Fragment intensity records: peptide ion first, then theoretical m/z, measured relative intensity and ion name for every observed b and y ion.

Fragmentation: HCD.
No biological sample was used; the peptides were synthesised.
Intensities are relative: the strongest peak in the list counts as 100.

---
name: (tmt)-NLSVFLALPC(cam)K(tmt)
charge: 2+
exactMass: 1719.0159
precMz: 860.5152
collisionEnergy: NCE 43
mz_values: [344.213, 376.276, 457.297, 536.306, 544.329, 633.359, 643.398, 746.443, 790.466, 817.480, 903.550, 930.564, 974.587, 1077.633, 1087.671]
intensity_values: [65, 38, 37, 13, 67, 100, 46, 18, 48, 9, 27, 4, 20, 3, 2]
assignment: ["b1", "y1", "b2", "y2", "b3", "y3", "b4", "y4", "b5", "y5", "b6", "y6", "b7", "y7", "b8"]

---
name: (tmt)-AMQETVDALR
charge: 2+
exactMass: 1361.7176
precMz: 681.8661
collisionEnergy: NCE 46
mz_values: [175.119, 288.203, 301.207, 359.240, 432.248, 560.306, 573.336, 674.383, 689.349, 790.397, 803.426, 889.465, 931.484, 1004.492, 1062.525, 1188.613]
intensity_values: [100, 8, 43, 63, 36, 28, 3, 8, 31, 13, 2, 2, 1, 12, 2, 2]
assignment: ["y1", "y2", "b1", "y3", "b2", "b3", "y5", "y6", "b4", "b5", "y7", "b6", "y8", "b7", "y9", "b9"]

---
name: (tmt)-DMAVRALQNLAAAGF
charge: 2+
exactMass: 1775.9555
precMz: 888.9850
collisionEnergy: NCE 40
mz_values: [166.086, 223.108, 294.145, 345.197, 476.238, 547.275, 549.303, 557.816, 566.317, 614.837, 646.343, 671.379, 706.898, 742.416, 777.935, 806.446, 1114.624, 1228.667, 1432.773]
intensity_values: [36, 35, 4, 30, 11, 20, 6, 16, 8, 94, 19, 86, 100, 44, 9, 5, 5, 13, 11]
assignment: ["y1", "y2", "y3", "b1", "b2", "b3", "y6", "b8(2+)", "y11(2+)", "b9(2+)", "b4", "b10(2+)", "b11(2+)", "b12(2+)", "b13(2+)", "b14(2+)", "b8", "b9", "y14"]

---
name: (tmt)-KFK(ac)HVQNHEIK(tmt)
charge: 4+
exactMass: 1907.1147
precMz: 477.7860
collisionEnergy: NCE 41
mz_values: [338.223, 376.276, 378.234, 406.753, 435.256, 456.287, 473.928, 489.360, 505.334, 520.316, 548.819, 577.338, 617.349, 618.402, 645.867, 675.439, 755.461, 812.498, 869.504, 911.566, 997.563]
intensity_values: [8, 100, 12, 37, 4, 14, 2, 76, 25, 14, 9, 23, 8, 32, 4, 36, 8, 4, 3, 2, 3]
assignment: ["b3(2+)", "y1", "y4(2+)", "b4(2+)", "y5(2+)", "b5(2+)", "b9(3+)", "y2", "b2", "b6(2+)", "y7(2+)", "b7(2+)", "y8(2+)", "y3", "b8(2+)", "b3", "y4", "b4", "y5", "b5", "y6"]

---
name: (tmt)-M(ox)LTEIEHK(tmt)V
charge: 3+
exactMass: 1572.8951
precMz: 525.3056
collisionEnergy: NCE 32
mz_values: [118.086, 306.705, 371.226, 377.206, 427.768, 475.344, 490.290, 492.290, 550.286, 591.337, 599.356, 612.403, 720.380, 741.446, 833.464, 854.530, 962.507]
intensity_values: [3, 94, 21, 6, 19, 100, 11, 16, 27, 11, 6, 72, 73, 38, 30, 6, 38]
assignment: ["y1", "y3(2+)", "y4(2+)", "b1", "y5(2+)", "y2", "b2", "y6(2+)", "b7(2+)", "b3", "y8(2+)", "y3", "b4", "y4", "b5", "y5", "b6"]

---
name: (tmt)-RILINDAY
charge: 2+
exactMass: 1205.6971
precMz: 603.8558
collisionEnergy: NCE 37
mz_values: [182.081, 253.118, 363.265, 386.271, 420.287, 477.800, 513.319, 612.439, 725.523, 839.566, 954.593, 1025.630]
intensity_values: [11, 3, 3, 3, 9, 100, 8, 4, 3, 4, 17, 2]
assignment: ["y1", "y2", "b4(2+)", "b1", "b5(2+)", "b6(2+)", "b7(2+)", "b3", "b4", "b5", "b6", "b7"]

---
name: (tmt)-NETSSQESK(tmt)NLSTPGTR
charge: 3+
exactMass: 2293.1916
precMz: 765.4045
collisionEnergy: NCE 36
mz_values: [175.119, 276.167, 344.213, 430.241, 473.256, 531.289, 574.303, 601.856, 618.321, 645.372, 661.335, 709.894, 725.383, 731.405, 748.367, 773.923, 782.404, 817.439, 838.946, 845.448, 860.955, 876.426, 882.462, 911.479, 932.986, 976.000, 1005.469, 1010.023, 1060.547, 1092.501, 1289.737]
intensity_values: [100, 7, 31, 69, 45, 21, 21, 10, 34, 59, 21, 14, 38, 17, 21, 10, 55, 21, 52, 24, 24, 24, 48, 72, 62, 28, 34, 17, 86, 10, 10]
assignment: ["y1", "y2", "b1", "y4", "b2", "y5", "b3", "y9(2+)", "y6", "y10(2+)", "b4", "y11(2+)", "b9(2+)", "y7", "b5", "y12(2+)", "b10(2+)", "y13(2+)", "b11(2+)", "y8", "y14(2+)", "b6", "b12(2+)", "y15(2+)", "b13(2+)", "y16(2+)", "b7", "b15(2+)", "b16(2+)", "b8", "y10"]

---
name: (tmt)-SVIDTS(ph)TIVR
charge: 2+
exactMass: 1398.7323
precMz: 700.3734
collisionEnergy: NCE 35
mz_values: [175.119, 274.187, 317.202, 387.271, 416.271, 488.319, 529.355, 644.382, 745.429]
intensity_values: [69, 12, 44, 7, 32, 16, 19, 100, 4]
assignment: ["y1", "y2", "b1", "y3", "b2", "y4", "b3", "b4", "b5"]